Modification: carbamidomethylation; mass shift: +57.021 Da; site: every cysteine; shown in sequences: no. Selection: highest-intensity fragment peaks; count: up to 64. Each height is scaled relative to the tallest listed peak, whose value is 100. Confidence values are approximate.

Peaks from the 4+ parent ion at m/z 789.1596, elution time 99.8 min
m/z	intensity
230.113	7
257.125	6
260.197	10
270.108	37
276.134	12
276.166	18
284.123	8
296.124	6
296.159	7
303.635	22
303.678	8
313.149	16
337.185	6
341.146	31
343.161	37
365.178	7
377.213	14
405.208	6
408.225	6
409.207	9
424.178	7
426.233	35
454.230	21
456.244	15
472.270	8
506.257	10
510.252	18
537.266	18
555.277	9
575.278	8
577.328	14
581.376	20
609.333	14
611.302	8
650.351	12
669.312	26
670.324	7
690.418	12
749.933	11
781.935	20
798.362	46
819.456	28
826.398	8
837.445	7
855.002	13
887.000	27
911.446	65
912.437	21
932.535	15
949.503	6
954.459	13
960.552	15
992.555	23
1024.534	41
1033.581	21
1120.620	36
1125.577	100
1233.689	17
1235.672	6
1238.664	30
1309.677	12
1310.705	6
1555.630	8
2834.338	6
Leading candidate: ESPPTVDSTQQPNPLPLRLPEM[Oxidation]EPLVPR
Confidence in the match: 60%
Other candidates: something else, 40%
Observed mass: 3152.609 Da
Fragment ions:
230.113	7	unknown
257.125	6	unknown
260.197	10	unknown
270.108	37	unknown
276.134	12	unknown
276.166	18	unknown
284.123	8	unknown
296.124	6	b3-H2O
296.159	7	unknown
303.635	22	unknown
303.678	8	unknown
313.149	16	unknown
337.185	6	unknown
341.146	31	unknown
343.161	37	unknown
365.178	7	unknown
377.213	14	unknown
405.208	6	unknown
408.225	6	unknown
409.207	9	unknown
424.178	7	unknown
426.233	35	unknown
454.230	21	unknown
456.244	15	unknown
472.270	8	unknown
506.257	10	unknown
510.252	18	unknown
537.266	18	unknown
555.277	9	unknown
575.278	8	unknown
577.328	14	unknown
581.376	20	y5
609.333	14	unknown
611.302	8	b6
650.351	12	unknown
669.312	26	unknown
670.324	7	unknown
690.418	12	unknown
749.933	11	unknown
781.935	20	y13²⁺
798.362	46	unknown
819.456	28	unknown
826.398	8	unknown
837.445	7	unknown
855.002	13	y15-CH4SO²⁺
887.000	27	y15²⁺
911.446	65	unknown
912.437	21	unknown
932.535	15	unknown
949.503	6	unknown
954.459	13	unknown
960.552	15	y17-CH4SO²⁺
992.555	23	y17²⁺
1024.534	41	unknown
1033.581	21	unknown
1120.620	36	y19²⁺
1125.577	100	unknown
1233.689	17	unknown
1235.672	6	unknown
1238.664	30	unknown
1309.677	12	unknown
1310.705	6	unknown
1555.630	8	unknown
2834.338	6	unknown
Probable second peptide in the scan: GPDALTLLEYTETR, charge 2, m/z 789.90; its peaks: b3 270.108, y2 276.166, b4 341.146, y3 405.208, b5 454.230, y4 506.257, b6 555.277, y6 798.362, y7 911.446, y8 1024.534, y9 1125.577, y10 1238.664

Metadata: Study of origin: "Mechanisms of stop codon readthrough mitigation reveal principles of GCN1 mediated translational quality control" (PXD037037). Organisms in this study: Caenorhabditis elegans and Homo sapiens. The proteins underwent trypsin digestion. Run on Q Exactive HF, fragmented with HCD.